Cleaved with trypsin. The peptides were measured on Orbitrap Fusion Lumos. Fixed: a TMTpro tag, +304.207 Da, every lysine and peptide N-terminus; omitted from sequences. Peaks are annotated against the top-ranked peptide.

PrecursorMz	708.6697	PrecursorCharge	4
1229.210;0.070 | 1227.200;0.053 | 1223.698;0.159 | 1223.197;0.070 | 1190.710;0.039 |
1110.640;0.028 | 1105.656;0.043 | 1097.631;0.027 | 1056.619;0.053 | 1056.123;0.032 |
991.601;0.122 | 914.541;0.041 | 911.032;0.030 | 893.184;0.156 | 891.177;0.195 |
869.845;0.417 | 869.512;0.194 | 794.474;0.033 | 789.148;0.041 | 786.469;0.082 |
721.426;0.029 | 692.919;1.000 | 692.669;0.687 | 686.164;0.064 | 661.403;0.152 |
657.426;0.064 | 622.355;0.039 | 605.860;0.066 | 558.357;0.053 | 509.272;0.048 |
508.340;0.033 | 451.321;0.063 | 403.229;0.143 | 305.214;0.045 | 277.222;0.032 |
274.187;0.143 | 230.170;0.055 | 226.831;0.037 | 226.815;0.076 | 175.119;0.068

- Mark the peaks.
  175.12 y1+ +R, 274.19 y2+ +V, 403.23 y3+ +E, 1097.63 y6+ +FKD, 605.86 y7++ +L, 991.60 y11++, 661.40 y11+++, 1056.12 y12++ +E, 1105.66 y13++ +V, 1190.71 y15++ +GL, 509.27 b2+ +M(+15.99)G, 622.36 b3+ +L, 721.43 b4+ +V, 558.36 b3-CH4SO+, 657.43 b4-CH4SO+, 786.47 b5-CH4SO+, 692.67 p-CH4SO++++, 305.21 whole tag, 692.92 p-CH4SO++++ iso1, 1056.62 y12++ iso1

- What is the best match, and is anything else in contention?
  M(+15.99)GLVEPLKELFKDEVR
Estimated probability: 99%

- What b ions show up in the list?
  b2, b3 and b4.

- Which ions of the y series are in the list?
  y1, y2, y3, y6, y7, y11, y12, y13 and y15.

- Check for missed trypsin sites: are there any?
  It contains 2, located after K8 and K12.

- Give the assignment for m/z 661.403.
  Assignment for m/z 661.403: y11+++, i.e. the last 11 residues (PLKELFKDEVR), charge 3+.